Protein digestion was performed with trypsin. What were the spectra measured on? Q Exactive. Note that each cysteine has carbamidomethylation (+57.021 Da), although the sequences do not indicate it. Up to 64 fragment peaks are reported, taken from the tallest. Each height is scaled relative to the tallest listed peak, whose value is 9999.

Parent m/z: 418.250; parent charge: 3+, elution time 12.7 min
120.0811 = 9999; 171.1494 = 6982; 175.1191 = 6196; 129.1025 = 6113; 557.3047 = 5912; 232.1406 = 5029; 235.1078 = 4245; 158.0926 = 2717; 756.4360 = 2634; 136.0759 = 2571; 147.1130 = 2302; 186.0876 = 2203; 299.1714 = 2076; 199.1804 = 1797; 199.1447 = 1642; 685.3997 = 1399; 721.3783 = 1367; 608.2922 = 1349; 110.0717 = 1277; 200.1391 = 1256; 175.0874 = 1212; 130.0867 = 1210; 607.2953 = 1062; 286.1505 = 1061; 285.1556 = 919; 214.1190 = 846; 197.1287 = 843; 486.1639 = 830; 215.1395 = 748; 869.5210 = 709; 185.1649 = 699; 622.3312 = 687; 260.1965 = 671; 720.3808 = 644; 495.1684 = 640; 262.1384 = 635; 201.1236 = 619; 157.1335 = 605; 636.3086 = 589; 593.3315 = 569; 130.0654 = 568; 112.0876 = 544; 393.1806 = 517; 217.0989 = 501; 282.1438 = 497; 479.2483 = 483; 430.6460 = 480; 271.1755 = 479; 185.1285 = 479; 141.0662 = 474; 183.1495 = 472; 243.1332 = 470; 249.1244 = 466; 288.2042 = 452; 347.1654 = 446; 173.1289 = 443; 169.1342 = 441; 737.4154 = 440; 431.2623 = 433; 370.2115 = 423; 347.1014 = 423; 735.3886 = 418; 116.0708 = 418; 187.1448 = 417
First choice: VVNALAKPIDGR
Est. probability: 0.99
Modified residues: none
Chemical formula: C55H97N17O16
Monoisotopic mass: 1251.7299 Da
Explained intensity: 39%
Order not fixed by the main ion series: N3-A4, P8-I9
Interpreted peaks: 112.09 -> immonium R-NH3; 158.09 -> y1-NH3; 171.15 -> a2; 175.12 -> y1; 199.14 -> b2; 232.14 -> y2; 285.16 -> internal VNA; 299.17 -> internal NAL; 347.17 -> y3; 370.21 -> y7-NH3²⁺; 557.30 -> y5; 685.40 -> y6; 756.44 -> y7; 869.52 -> y8